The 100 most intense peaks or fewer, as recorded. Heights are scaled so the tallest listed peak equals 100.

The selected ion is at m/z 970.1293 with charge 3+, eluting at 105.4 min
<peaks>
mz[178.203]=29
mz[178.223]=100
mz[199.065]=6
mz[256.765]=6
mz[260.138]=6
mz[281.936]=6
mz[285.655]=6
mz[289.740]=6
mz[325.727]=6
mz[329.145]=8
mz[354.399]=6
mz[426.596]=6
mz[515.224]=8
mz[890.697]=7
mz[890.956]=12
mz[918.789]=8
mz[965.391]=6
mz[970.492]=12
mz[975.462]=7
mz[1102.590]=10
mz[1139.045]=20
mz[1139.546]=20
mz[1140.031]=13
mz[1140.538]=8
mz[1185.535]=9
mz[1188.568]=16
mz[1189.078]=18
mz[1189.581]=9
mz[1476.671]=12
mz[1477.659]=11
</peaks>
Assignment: SGTTWVSQILDMIYQGGDLEK[GG]C[Carbamidomethyl]HR [about even, 60%]; else something unlisted [about even, 40%]
Precursor neutral mass: 2907.366 Da
Interpreted peaks:
ion	m/z
b4-H2O	329.15
b5-H2O	515.22
y18^2	1139.05
y18^2 M+1	1139.55
y9	1185.54
b11	1188.57
b11 M+1	1189.58
y11	1476.67

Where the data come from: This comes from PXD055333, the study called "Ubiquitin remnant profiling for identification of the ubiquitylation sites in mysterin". The material is from Homo sapiens. Conditions of this sample: strain: HEK293T; material: cells; genotype: mysterin RING finger mutant (H4014N) overexpression; extract: K-ε-GG ubiquitin remnant peptide enrichment. Cleaved with trypsin. Run on Orbitrap Fusion Lumos, fragmented with HCD.